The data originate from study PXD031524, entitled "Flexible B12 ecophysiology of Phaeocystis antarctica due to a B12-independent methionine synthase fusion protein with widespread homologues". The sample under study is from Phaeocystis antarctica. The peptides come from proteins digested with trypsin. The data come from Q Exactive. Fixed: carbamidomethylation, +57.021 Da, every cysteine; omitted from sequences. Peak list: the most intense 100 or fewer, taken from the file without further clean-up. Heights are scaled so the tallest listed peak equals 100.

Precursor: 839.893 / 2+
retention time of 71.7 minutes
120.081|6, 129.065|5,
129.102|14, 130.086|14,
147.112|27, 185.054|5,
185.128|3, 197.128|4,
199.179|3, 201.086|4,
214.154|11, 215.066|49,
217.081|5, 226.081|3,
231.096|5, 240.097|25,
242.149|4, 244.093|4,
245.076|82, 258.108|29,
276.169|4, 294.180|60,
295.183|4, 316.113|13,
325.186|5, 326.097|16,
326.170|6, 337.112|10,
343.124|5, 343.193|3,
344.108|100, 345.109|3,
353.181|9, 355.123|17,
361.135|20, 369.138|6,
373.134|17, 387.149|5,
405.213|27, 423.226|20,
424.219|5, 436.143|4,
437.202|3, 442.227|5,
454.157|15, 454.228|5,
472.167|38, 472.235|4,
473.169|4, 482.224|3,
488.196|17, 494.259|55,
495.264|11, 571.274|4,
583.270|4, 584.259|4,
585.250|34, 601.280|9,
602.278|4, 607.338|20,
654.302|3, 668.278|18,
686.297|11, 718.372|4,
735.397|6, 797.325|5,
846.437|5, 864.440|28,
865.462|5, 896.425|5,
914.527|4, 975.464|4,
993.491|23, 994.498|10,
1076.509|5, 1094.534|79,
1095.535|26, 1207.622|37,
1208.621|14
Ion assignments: 120.081 imm. F; 129.102 y1-H2O+; 130.086 y1-NH3+; 147.112 y1+; 185.128 int IA; 201.086 int AE; 214.154 int QL-CO; 215.066 b2+; 217.081 int DE-CO; 231.096 int TE; 240.097 int EQ-H2O; 242.149 int QL; 245.076 int DE; 258.108 int EQ; 276.169 y2-H2O+; 294.180 y2+; 295.183 y2+ M+1; 316.113 a3+; 326.097 b3-H2O+; 344.108 b3+; 345.109 b3+ M+1; 355.123 int DEQ-H2O; 369.138 int EEQ-H2O; 373.134 int DEQ; 387.149 int EEQ; 405.213 y3-H2O+; 423.226 y3+; 442.227 int EQIA; 454.157 b4-H2O+; 472.167 b4+; 472.235 int EQLT; 473.169 b4+ M+1; 488.196 int TEEQ; 494.259 y4+; 495.264 y4+ M+1; 585.250 b5+; 607.338 y5+; 686.297 b6+; 718.372 y6-NH3+; 735.397 y6+; 797.325 b7-H2O+; 846.437 y7-H2O+; 864.440 y7+; 993.491 y8+; 994.498 y8+ M+1; 1094.534 y9+; 1095.535 y9+ M+1; 1207.622 y10+; 1208.621 y10+ M+1
Peptide candidates:
- [+42.0106]-GDEQLTEEQIAEFK	0.99
PTMs: acetylation on the N-terminus
Theoretical neutral mass: 1677.7734 Da
Share of listed intensity explained: 86%
Backbone bonds with an ion: 12 of 13
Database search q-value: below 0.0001
From protein: Calmodulin (PANT1444_LOCUS8027, A0A7S0HL05)
Position in protein: 2-15
Neutral mass: 1677.771 Da
Order not fixed by the main ion series: G1-D2